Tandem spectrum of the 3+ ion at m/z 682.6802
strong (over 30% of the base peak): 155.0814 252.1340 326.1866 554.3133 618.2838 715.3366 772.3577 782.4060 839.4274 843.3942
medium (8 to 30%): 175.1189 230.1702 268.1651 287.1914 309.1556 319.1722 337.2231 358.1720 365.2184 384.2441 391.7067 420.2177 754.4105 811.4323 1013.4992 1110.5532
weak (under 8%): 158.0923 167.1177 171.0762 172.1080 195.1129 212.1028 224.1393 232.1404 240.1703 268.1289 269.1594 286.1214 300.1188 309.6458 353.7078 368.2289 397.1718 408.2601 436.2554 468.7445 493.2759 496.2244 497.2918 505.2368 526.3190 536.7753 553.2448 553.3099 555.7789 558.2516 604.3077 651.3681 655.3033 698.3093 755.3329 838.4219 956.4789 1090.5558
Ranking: {"(tmt)-GPP(ox)GPMGPPGLAGPP(ox)GESGR": "90%"}
Chemical formula: C85[13C]4H141N24[15N]O28S
Theoretical neutral mass: 2045.0203 Da
Mass error: -0.8 ppm
Matched intensity: 84%
Cleavages seen: 18 of 19
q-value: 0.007
Protein match: Collagen alpha-1(I) chain (COL1A1, P02452)
Taxon: Homo sapiens
Assigned peaks:
b4 554.3133
b7 839.4274
y8 772.3577
int(GPP) 252.1340
int(GP) 155.0814
y9 843.3942
b6 782.4060
y7 715.3366
y6 618.2838
a6 754.4105
y12 1110.5532
y3 319.1722
b1 287.1914
tag ion 230.1702
y7++ 358.1720
y1 175.1189
int(GPPG) 309.1556
int(PPGL) 365.2184
y11 1013.4992
b2 384.2441
a7 811.4323
int(PGL) 268.1651
y7-NH3 698.3093
y13++ 604.3077
y6++ 309.6458
a4 526.3190
int(PP(ox)GPMG) 553.2448
int(PP) 195.1129
int(PP(ox)G) 268.1289
y5 505.2368
y8-NH3 755.3329
y1-NH3 158.0923
int(P(ox)G) 171.0762
int(P(ox)GE) 300.1188
y10 956.4789
int(PP(ox)GE) 397.1718
int(GPM) 286.1214
y12++ 555.7789
int(PPGLAG) 493.2759
int(PPGLA) 436.2554
int(PP(ox)GPM) 496.2244
y2 232.1404
int(PP-CO) 167.1177
b5 651.3681
b3 497.2918
b10 1090.5558

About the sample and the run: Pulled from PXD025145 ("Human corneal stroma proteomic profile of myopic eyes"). The sample was sourced from Homo sapiens. The sample: run type: fraction series; material: corneal stroma tissue (surgical lenticule); clinical group: myopia; tmt channels: low myopia (3 pools) and high myopia (3 pools); fraction: fraction 8. Cleaved with trypsin. Mass spectrometer: Q Exactive. Fragmentation method: HCD.